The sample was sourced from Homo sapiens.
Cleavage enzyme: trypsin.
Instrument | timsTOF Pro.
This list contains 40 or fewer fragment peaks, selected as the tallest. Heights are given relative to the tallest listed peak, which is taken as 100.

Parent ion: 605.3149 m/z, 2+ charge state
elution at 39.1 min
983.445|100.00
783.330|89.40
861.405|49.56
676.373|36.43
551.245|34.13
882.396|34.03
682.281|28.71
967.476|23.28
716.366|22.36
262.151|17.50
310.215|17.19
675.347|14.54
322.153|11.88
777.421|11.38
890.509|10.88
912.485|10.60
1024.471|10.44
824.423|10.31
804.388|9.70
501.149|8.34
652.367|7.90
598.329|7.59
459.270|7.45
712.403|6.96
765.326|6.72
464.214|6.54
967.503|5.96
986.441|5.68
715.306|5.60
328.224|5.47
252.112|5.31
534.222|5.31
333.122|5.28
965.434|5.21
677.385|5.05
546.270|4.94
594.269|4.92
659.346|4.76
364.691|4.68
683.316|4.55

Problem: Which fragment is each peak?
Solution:
262.151,y2
464.214,y4
551.245,y5
682.281,y6
783.330,y7
882.396,y8
983.445,y9
328.224,b3
534.222,y5-NH3
765.326,y7-H2O
965.434,y9-H2O
310.215,b3-H2O

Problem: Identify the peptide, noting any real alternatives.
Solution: LITVTMSSDSR
Confidence: firm, 99%